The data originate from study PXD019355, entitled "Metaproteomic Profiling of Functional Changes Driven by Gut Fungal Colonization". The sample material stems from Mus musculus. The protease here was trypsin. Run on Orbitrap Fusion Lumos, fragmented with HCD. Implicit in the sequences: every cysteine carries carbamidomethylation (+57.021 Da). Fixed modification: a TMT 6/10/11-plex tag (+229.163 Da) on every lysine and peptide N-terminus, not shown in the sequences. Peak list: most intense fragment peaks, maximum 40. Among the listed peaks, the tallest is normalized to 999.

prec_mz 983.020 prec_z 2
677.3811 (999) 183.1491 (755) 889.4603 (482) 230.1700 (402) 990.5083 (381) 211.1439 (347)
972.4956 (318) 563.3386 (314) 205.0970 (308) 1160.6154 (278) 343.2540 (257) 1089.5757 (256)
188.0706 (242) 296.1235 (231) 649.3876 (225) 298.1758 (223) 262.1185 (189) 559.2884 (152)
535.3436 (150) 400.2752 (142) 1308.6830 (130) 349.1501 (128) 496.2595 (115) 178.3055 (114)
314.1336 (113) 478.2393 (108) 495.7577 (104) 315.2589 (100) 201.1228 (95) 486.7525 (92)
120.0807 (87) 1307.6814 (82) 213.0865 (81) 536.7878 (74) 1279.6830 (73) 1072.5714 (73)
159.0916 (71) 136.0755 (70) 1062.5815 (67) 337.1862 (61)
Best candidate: IGYNPDTVAFVPISGW, probability 99%
Elemental formula: C91[13C]4H138N19[15N]O25
Intensity explained: 88%
Protein match: Elongation factor 1-alpha 1 (Eef1a1, P10126)
Protein's organism: Mus musculus
Specificity: one end was not made by the enzyme
Peaks accounted for:
205.10 y1
262.12 y2
349.15 y3
559.29 y5
343.25 b1
400.28 b2
563.34 b3
677.38 b4
889.46 b6
990.51 b7
1089.58 b8
1160.62 b9
1307.68 b10
972.50 b7-H2O
315.26 a1
535.34 a3
649.39 a4
1279.68 a10
183.15 PI-CO internal
201.12 TV internal
211.14 PI internal
213.09 PD internal
296.12 PDT-H2O internal
298.18 PIS internal
314.13 PDT internal
120.08 immonium F
136.08 immonium Y
159.09 immonium W
230.17 whole tag
1308.68 b10 iso1